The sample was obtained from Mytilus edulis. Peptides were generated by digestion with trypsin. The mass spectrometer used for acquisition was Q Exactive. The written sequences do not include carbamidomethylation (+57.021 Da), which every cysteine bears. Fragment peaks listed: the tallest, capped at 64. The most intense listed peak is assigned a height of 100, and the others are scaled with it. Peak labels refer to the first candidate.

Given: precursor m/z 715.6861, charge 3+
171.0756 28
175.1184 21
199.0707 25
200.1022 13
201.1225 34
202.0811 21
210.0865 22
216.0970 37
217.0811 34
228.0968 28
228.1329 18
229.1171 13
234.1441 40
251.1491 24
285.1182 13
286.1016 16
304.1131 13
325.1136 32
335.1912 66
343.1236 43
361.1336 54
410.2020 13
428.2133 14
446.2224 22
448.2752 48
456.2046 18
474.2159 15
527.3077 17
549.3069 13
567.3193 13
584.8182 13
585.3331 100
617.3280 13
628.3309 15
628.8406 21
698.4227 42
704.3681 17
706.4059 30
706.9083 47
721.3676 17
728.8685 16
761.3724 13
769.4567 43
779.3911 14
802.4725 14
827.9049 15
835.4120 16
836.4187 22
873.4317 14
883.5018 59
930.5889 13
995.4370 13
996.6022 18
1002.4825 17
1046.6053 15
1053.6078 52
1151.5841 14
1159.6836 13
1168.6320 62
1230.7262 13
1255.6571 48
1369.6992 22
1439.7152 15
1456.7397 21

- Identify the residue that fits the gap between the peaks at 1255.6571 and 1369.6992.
  The spacing comes out at 114.0421. That corresponds to asparagine (N), residue mass 114.0429.

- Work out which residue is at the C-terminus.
  K, lysine.

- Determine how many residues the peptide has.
  21 residues.

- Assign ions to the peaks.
  199.0707 -> internal TD-H2O | 201.1225 -> internal DI-CO | 202.0811 -> internal SN | 216.0970 -> internal NT | 217.0811 -> internal TD | 228.0968 -> b3-H2O | 228.1329 -> internal IN | 229.1171 -> internal DI | 234.1441 -> y2 | 251.1491 -> internal LH | 286.1016 -> internal STD-H2O | 304.1131 -> internal STD | 335.1912 -> y3 | 343.1236 -> b4-H2O | 361.1336 -> b4 | 446.2224 -> a5 | 448.2752 -> y4 | 456.2046 -> b5-H2O | 474.2159 -> b5 | 527.3077 -> y10++ | 567.3193 -> y5-H2O | 584.8182 -> y11++ | 585.3331 -> y5 | 628.3309 -> y12++ | 698.4227 -> y6 | 728.8685 -> y14++ | 769.4567 -> y7 | 779.3911 -> y15++ | 827.9049 -> y16-NH3++ | 836.4187 -> y16++ | 883.5018 -> y8 | 1053.6078 -> y10 | 1151.5841 -> y11-NH3 | 1168.6320 -> y11 | 1255.6571 -> y12 | 1369.6992 -> y13 | 1439.7152 -> y14-NH3 | 1456.7397 -> y14

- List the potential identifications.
  1. GSTDINTSNSN(deam)GLNALHLTSK (99%)

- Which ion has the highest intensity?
  That's y5 at m/z 585.3331, in other words the last 5 residues (HLTSK), charge 1+.

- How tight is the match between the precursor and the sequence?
  Calculated m/z: 715.6855; error: +0.9 ppm.

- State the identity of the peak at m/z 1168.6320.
  The peak at m/z 1168.6320 is assigned to y11, which represents the last 11 residues (NGLNALHLTSK), charge 1+.

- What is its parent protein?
  ANK (MEDL_67026, A0A8S3VL63), residues 46 to 66.